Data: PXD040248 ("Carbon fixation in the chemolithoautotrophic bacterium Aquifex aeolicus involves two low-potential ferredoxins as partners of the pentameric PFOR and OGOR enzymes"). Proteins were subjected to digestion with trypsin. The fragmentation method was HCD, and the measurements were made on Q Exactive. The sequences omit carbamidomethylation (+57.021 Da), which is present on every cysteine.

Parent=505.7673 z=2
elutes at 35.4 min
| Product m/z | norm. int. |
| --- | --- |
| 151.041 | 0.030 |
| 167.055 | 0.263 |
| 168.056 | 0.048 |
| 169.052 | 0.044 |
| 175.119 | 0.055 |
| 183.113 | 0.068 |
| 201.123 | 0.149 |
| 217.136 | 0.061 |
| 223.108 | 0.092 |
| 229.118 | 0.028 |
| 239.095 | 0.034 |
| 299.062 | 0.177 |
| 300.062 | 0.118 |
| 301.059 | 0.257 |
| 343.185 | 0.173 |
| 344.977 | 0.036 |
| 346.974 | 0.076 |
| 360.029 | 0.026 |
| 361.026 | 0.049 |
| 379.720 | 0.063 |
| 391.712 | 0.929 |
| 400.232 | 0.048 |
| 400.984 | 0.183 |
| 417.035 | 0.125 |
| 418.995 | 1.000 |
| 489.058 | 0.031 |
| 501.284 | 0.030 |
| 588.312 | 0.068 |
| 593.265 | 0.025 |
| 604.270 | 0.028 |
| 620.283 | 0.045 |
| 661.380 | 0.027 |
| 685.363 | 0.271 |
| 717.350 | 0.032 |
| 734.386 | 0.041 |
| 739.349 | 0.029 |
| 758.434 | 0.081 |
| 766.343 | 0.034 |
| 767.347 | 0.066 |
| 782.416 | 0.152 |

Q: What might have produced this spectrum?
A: EVPPSTPGAR, probability 99%

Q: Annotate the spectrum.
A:
175.119  y(1)+
201.123  a(2)+
229.118  b(2)+
343.185  y(7)++
391.712  y(8)++
400.232  y(4)+
501.284  y(5)+
588.312  y(6)+
685.363  y(7)+
782.416  y(8)+